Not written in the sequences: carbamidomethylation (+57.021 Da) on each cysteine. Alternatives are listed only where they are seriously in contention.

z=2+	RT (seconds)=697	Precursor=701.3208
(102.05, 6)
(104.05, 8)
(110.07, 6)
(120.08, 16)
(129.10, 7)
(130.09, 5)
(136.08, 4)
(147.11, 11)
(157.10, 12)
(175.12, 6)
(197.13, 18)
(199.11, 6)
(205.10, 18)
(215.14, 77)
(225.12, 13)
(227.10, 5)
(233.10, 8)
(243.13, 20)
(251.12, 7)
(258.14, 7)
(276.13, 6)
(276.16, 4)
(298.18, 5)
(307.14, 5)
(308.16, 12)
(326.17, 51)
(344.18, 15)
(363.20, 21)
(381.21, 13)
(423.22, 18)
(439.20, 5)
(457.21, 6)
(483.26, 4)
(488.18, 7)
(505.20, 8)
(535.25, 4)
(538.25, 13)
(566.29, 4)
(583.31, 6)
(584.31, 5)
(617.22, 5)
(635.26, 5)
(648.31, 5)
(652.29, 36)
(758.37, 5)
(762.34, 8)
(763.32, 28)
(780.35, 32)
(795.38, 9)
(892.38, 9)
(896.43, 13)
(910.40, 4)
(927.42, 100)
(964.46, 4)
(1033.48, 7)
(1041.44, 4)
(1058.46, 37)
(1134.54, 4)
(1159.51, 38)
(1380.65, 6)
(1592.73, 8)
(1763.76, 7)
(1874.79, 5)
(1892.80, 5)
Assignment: ELTMFQNDFEK
Estimated probability: 0.99
Elemental formula: C62H92N14O21S
Mass error: -0.8 ppm
Cleavages seen: 9 of 10
Neutral mass: 1400.627 Da
Residues the ladder does not order: E1-L2
Identified fragments: a1 (102.05), M immonium (104.05), F immonium (120.08), y1-H2O (129.10), y1-NH3 (130.09), y1 (147.11), TM-CO internal (205.10), a2 (215.14), b2-H2O (225.12), TM internal (233.10), b2 (243.13), y2-H2O (258.14), FQ internal (276.13), y2 (276.16), b3-H2O (326.17), b3 (344.18), y3 (423.22), b4-H2O (457.21), FQND internal (505.20), y4 (538.25), y5-NH3 (635.26), y5 (652.29), y6-H2O (762.34), y6-NH3 (763.32), y6 (780.35), y7 (927.42), y8-NH3 (1041.44), y8 (1058.46), y9 (1159.51)

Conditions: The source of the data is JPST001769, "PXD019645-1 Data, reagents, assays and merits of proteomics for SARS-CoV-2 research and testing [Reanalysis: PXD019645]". The proteins underwent trypsin digestion. Spectrometer: Orbitrap Fusion Lumos.